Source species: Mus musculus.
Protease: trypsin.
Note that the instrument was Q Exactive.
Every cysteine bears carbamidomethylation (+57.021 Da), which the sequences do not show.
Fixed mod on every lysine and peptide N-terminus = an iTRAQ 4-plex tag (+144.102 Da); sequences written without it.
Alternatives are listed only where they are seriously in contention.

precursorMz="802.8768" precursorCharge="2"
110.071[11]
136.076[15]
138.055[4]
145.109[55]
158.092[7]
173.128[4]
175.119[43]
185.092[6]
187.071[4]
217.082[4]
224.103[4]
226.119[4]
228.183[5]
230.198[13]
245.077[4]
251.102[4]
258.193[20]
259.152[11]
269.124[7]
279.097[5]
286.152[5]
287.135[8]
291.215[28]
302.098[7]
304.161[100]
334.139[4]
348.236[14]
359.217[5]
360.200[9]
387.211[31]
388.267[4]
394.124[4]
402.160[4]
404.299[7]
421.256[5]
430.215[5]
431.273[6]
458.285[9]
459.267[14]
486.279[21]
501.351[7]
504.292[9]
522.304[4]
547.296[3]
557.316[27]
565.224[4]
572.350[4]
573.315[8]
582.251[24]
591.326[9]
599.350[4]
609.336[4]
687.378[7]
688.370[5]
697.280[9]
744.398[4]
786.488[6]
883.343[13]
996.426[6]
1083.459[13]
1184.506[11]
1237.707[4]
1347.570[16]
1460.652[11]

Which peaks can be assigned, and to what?
immonium Y = 136.076, cleaved tag = 145.109, y1-NH3 = 158.092, y1 = 175.119, GE internal = 187.071, ED-CO internal = 217.082, a1 = 230.198, ED internal = 245.077, DY-CO internal = 251.102, b1 = 258.193, DY internal = 279.097, y2-H2O = 286.152, y2-NH3 = 287.135, GED internal = 302.098, y2 = 304.161, DYD internal = 394.124, y3-NH3 = 402.160, b2 = 421.256, b3-H2O = 504.292, b3 = 522.304, y4-NH3 = 565.224, y4 = 582.251, b4-H2O = 591.326, b4 = 609.336, y5 = 697.280, y7 = 883.343, y8 = 996.426, y9 = 1083.459, y10 = 1184.506, y11 = 1347.570

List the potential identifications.
IYTSIGEDYDER
Certainty: firm

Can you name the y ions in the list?
y1, y2, y4, y5, y7, y8, y9, y10 and y11.

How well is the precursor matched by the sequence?
The calculated m/z equals 802.8817; accordingly, the error equals -6.1 ppm.

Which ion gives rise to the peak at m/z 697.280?
The peak at m/z 697.280 belongs to y5, i.e. the last 5 residues (DYDER), charge 1+.